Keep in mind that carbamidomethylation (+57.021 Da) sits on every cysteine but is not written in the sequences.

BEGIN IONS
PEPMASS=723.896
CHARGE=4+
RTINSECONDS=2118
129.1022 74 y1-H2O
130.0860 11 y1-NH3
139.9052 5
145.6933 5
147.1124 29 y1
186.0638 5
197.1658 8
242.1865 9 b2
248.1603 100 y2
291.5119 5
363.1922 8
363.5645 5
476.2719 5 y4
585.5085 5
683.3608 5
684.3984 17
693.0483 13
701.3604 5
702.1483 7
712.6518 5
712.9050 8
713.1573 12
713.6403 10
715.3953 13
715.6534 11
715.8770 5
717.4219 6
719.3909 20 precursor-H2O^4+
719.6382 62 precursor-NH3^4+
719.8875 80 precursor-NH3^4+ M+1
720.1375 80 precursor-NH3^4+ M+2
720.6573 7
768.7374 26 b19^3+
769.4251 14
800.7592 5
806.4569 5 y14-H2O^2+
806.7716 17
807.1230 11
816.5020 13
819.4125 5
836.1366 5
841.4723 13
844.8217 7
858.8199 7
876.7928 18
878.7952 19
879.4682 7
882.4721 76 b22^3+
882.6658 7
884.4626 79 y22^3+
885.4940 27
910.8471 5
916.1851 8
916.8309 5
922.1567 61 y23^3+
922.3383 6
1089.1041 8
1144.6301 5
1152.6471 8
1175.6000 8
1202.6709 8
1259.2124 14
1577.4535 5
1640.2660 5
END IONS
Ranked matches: {"KLENEVEQRHTLTRNLDVQLLDTK": "90%"}
Mods: none
Calculated monoisotopic mass: 2891.5465 Da
Share of listed intensity explained: 63%
Cleavages seen: 6 of 23
Protein match: Nucleoprotein TPR (TPR, P12270)
Residues: 854-877
Taxon: Homo sapiens
Measured neutral mass: 2891.555 Da
Residues the ladder does not order: E3-Q19, L21-D22

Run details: Origin (species): Homo sapiens. The protein sample was treated with trypsin for digestion. The experiment used HCD for fragmentation.